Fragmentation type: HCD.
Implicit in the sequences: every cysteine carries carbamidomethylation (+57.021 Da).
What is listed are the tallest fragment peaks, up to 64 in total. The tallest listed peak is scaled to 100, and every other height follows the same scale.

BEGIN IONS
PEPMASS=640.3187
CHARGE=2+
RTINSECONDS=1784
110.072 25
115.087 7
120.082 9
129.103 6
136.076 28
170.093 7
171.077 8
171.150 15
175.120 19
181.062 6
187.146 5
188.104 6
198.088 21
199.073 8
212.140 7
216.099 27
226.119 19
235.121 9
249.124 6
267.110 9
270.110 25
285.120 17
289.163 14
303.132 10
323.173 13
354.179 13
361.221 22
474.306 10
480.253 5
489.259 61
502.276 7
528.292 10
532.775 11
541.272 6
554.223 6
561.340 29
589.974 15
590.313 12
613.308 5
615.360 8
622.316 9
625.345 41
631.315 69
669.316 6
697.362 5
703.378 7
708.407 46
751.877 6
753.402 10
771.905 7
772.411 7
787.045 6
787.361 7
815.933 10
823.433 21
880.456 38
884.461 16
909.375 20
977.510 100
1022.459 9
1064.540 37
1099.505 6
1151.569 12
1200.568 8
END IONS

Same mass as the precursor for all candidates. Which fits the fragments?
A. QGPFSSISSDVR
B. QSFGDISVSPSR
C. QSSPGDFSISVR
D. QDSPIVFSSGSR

Answer: C

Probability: 99%
Annotation:
| m/z | ion |
|---|---|
| 120.082 | imm. F |
| 175.120 | y1 |
| 188.104 | a2 |
| 198.088 | b2-H2O |
| 199.073 | b2-NH3 |
| 216.099 | b2 |
| 270.110 | PGD internal |
| 285.120 | b3-H2O |
| 303.132 | b3 |
| 361.221 | y3 |
| 474.306 | y4 |
| 480.253 | y9-H2O++ |
| 489.259 | y9++ |
| 532.775 | y10++ |
| 554.223 | b6-H2O |
| 561.340 | y5 |
| 631.315 | precursor-H2O++ |
| 708.407 | y6 |
| 823.433 | y7 |
| 880.456 | y8 |
| 977.510 | y9 |
| 1064.540 | y10 |
| 1151.569 | y11 |